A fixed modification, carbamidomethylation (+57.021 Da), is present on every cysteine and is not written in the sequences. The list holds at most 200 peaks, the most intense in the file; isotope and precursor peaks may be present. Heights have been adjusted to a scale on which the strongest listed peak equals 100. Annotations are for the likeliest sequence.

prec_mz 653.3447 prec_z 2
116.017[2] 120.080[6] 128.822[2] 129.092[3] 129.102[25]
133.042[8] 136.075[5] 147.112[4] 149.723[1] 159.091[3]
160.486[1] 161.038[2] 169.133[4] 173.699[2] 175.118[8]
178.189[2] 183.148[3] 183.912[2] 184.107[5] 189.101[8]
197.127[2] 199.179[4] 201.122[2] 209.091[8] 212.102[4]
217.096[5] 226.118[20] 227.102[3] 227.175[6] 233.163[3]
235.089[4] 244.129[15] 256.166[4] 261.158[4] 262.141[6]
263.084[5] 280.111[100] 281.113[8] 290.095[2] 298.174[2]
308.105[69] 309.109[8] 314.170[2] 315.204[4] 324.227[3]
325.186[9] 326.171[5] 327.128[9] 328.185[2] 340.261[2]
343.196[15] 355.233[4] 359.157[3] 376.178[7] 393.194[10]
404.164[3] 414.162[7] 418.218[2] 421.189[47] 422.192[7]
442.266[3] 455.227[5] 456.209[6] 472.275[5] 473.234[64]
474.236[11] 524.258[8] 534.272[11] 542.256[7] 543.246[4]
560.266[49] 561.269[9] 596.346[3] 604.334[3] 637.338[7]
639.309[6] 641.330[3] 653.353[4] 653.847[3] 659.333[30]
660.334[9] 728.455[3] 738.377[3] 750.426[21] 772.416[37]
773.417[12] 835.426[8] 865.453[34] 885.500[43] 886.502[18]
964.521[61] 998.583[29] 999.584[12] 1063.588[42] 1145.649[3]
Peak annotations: 147.112 = y1 +K, 262.141 = y2 +D, 376.178 = y3 +N, 473.234 = y4 +P, 560.266 = y5 +S, 659.333 = y6 +V, 772.416 = y7 +L, 885.500 = y8 +L, 998.583 = y9 +I, 1145.649 = y10 +F, 308.105 = b2 +CF, 421.189 = b3 +I, 534.272 = b4 +L, 129.102 = y1-18, 244.129 = y2-18, 359.157 = y3-17, 455.227 = y4-18, 456.209 = y4-17, 542.256 = y5-18, 290.095 = b2-18, 133.042 = a1, 280.111 = a2, 393.194 = a3, 184.107 = int(PN-28), 199.179 = int(IL-28), 212.102 = int(PN), 227.175 = int(IL), 233.163 = int(FI-28), 261.158 = int(FI), 327.128 = int(PND), 414.162 = int(SPND), 120.080 = Imm-F, 281.113 = a2 13C, 309.109 = b2 13C, 422.192 = b3 13C, 474.236 = y4 13C, 561.269 = y5 13C, 660.334 = y6 13C, 773.417 = y7 13C, 886.502 = y8 13C, 999.584 = y9 13C
Rank 1: CFILLVSPNDK
Probability: 0.99
Other contenders: none in contention
Mods: only the fixed ones; Precursor error: -3.8 ppm; Share of listed intensity explained: 66%; Bond coverage: 10 of 10; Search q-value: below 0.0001; Source protein: Zinc transporter ZIP12 (SLC39A12, Q504Y0); Protein positions: 464-474; Observed mass: 1304.675 Da
Probably co-isolated: DKVVDLLYWR (2+), giving 175.118 = y1, 343.196 = b3, 442.266 = b4, 524.258 = y3, 750.426 = y5, 865.453 = y6, 964.521 = y7, 1063.588 = y8

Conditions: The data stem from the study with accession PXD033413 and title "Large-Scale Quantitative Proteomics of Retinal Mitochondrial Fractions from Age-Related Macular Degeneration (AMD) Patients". The sample originates from Homo sapiens. Sample details: material: retinal pigment epithelium, organelle-enriched fraction; clinical group: early AMD (Minnesota Grading System stage 2). The enzyme used for digestion was trypsin. The instrument in this experiment was Orbitrap Fusion Lumos.